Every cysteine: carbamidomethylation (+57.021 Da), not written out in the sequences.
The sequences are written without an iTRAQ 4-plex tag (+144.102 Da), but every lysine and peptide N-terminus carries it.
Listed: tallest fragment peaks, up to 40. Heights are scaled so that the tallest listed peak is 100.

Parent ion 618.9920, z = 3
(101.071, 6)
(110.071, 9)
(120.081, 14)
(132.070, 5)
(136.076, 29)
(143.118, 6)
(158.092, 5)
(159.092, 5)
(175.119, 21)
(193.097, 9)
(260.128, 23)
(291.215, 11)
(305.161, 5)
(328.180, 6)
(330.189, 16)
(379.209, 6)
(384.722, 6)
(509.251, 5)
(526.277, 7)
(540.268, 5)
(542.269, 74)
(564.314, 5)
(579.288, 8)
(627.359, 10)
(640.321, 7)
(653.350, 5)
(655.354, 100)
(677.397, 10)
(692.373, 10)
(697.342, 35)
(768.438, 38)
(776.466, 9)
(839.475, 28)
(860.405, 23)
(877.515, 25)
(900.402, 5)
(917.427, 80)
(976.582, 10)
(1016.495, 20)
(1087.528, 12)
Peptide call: ANPDLLAVGYGNFGFR
Estimated probability: 99%
Modifications: only the fixed ones
Chemical formula: C83[13C]3H127N22[15N]O23
Monoisotopic mass: 1853.9546 Da
Mass error: -0.2 ppm
Matched intensity: 76%
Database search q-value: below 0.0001
Measured neutral mass: 1853.954 Da
Order taken from the database: A1-N2, P3-D4, G14-F15
Matched peaks:
(101.071, 6) [?]
(110.071, 9) [?]
(120.081, 14) [imm(F)]
(132.070, 5) [?]
(136.076, 29) [imm(Y)]
(143.118, 6) [?]
(158.092, 5) [y1-NH3]
(159.092, 5) [?]
(175.119, 21) [y1]
(193.097, 9) [?]
(260.128, 23) [?]
(291.215, 11) [?]
(305.161, 5) [y2-NH3]
(328.180, 6) [?]
(330.189, 16) [b2]
(379.209, 6) [y3]
(384.722, 6) [?]
(509.251, 5) [y4-NH3]
(526.277, 7) [y4]
(540.268, 5) [?]
(542.269, 74) [b4]
(564.314, 5) [?]
(579.288, 8) [?]
(627.359, 10) [a5]
(640.321, 7) [y5]
(653.350, 5) [?]
(655.354, 100) [b5]
(677.397, 10) [?]
(692.373, 10) [?]
(697.342, 35) [y6]
(768.438, 38) [b6]
(776.466, 9) [?]
(839.475, 28) [b7]
(860.405, 23) [y7]
(877.515, 25) [?]
(900.402, 5) [y8-NH3]
(917.427, 80) [y8]
(976.582, 10) [?]
(1016.495, 20) [y9]
(1087.528, 12) [y10]

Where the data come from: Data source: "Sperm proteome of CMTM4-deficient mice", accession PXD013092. Organism: Mus musculus. Recorded for this sample: material: sperm; itraq mix: Cmtm4 knockout and wild type. Digested with trypsin. Instrument: Q Exactive.